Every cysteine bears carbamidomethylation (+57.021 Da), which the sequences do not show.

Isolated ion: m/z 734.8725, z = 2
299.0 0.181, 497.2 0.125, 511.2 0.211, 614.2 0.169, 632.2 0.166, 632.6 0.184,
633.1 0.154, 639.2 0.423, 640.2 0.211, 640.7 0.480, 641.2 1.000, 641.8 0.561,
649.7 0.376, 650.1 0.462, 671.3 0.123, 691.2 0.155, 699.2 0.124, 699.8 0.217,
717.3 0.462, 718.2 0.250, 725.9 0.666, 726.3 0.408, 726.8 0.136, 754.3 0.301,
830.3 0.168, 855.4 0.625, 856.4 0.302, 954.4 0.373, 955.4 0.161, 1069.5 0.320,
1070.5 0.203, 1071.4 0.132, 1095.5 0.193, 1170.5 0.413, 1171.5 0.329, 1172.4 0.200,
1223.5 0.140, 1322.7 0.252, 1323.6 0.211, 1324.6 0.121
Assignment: AVQTDVTDQHQVK [confident, 99%]
Calculated monoisotopic mass: 1467.7318 Da
Error: -0.9 ppm
Matched intensity: 53%
Order not shown by the fragments: V12-K13
Ions assigned:
  511.2 y4
  639.2 y5
  754.3 y6
  855.4 y7
  954.4 y8
  1069.5 y9
  1170.5 y10
  650.1 y11++
  699.8 y12++
  299.0 b3
  614.2 b6
  830.3 b8
  1095.5 b10
  1223.5 b11
  497.2 b5-H2O
  725.9 p-H2O++
  640.2 y5 13C
  856.4 y7 13C
  955.4 y8 13C
  1070.5 y9 13C
  1171.5 y10 13C

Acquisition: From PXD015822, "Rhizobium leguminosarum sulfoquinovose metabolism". The sample originates from Rhizobium cf. leguminosarum. Sample conditions: material: whole cell lysate; treatment: sulfoquinovose. Proteins were subjected to digestion with trypsin. Run on LTQ Orbitrap Elite, fragmented with CID. Fragment masses are of low resolution, good to about 0.5 m/z.